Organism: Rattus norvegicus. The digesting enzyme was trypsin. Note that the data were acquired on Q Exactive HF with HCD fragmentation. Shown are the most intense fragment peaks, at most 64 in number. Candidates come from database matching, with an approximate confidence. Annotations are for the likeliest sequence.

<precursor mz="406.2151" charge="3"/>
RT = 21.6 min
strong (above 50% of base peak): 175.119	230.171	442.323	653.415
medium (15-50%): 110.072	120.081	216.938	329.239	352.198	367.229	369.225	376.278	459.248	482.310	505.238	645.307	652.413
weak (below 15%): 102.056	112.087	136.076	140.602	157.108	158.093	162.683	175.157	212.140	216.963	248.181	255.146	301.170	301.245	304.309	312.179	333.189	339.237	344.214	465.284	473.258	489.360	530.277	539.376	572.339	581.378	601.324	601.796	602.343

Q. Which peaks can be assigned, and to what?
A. y1 at 175.119 | whole tag at 230.171 | immonium F at 120.081 | immonium H at 110.072 | b4 at 645.307 | y3 at 459.248 | y2 at 312.179 | immonium R-NH3 at 112.087 | y1-NH3 at 158.093 | b3 at 530.277 | immonium E at 102.056 | b2 at 473.258 | b1 at 344.214 | y1-H2O at 157.108

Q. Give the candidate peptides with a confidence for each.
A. [TMT6plex]-NEGDLFHR
Confidence in the match: firm, 99%

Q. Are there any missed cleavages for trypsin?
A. No missed cleavages.